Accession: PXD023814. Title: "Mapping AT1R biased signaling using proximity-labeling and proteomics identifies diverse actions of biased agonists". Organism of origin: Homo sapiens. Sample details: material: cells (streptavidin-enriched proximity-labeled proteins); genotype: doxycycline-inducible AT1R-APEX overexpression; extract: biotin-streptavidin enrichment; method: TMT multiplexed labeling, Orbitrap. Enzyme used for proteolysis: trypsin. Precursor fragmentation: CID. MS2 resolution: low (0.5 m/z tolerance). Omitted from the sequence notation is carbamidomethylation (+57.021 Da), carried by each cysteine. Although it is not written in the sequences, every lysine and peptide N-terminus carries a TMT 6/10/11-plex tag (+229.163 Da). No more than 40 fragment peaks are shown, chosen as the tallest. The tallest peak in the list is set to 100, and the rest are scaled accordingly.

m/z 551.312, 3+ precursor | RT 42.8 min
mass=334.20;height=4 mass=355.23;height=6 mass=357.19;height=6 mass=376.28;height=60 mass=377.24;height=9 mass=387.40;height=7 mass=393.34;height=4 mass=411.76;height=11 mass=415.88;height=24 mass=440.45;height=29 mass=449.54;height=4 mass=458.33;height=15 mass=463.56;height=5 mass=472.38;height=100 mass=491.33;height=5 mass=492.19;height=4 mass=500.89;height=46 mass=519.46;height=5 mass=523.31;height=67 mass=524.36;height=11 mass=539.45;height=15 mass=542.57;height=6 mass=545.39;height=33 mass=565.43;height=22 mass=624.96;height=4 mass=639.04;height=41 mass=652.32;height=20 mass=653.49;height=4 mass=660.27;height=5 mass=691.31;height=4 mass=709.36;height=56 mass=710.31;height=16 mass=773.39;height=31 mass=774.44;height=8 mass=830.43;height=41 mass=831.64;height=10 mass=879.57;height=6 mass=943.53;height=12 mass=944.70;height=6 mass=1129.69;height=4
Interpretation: VCNGIGIGEFK (99%)
Molecular formula: C68[13C]8H124N16[15N]2O20S; Monoisotopic mass: 1650.9169 Da; Bond coverage: 7 of 10; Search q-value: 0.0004; From protein: Epidermal growth factor receptor (EGFR, P00533); Protein positions: 336-346; Species: Homo sapiens; Observed mass: 1650.914 Da
Peak annotations:
mass=334.20;height=4 [?] mass=355.23;height=6 [y4^2+] mass=357.19;height=6 [?] mass=376.28;height=60 [y1] mass=377.24;height=9 [y1 M+1] mass=387.40;height=7 [b5^2+] mass=393.34;height=4 [?] mass=411.76;height=11 [y5^2+] mass=415.88;height=24 [b6^2+] mass=440.45;height=29 [y6^2+] mass=449.54;height=4 [?] mass=458.33;height=15 [?] mass=463.56;height=5 [?] mass=472.38;height=100 [b7^2+] mass=491.33;height=5 [?] mass=492.19;height=4 [?] mass=500.89;height=46 [b8^2+] mass=519.46;height=5 [?] mass=523.31;height=67 [y2] mass=524.36;height=11 [y2 M+1] mass=539.45;height=15 [?] mass=542.57;height=6 [?] mass=545.39;height=33 [p-18^3+] mass=565.43;height=22 [b9^2+] mass=624.96;height=4 [?] mass=639.04;height=41 [b10^2+] mass=652.32;height=20 [y3] mass=653.49;height=4 [y3 M+1] mass=660.27;height=5 [b4] mass=691.31;height=4 [y4-18] mass=709.36;height=56 [y4] mass=710.31;height=16 [y4 M+1] mass=773.39;height=31 [b5] mass=774.44;height=8 [b5 M+1] mass=830.43;height=41 [b6] mass=831.64;height=10 [?] mass=879.57;height=6 [y6] mass=943.53;height=12 [b7] mass=944.70;height=6 [b7 M+1] mass=1129.69;height=4 [b9]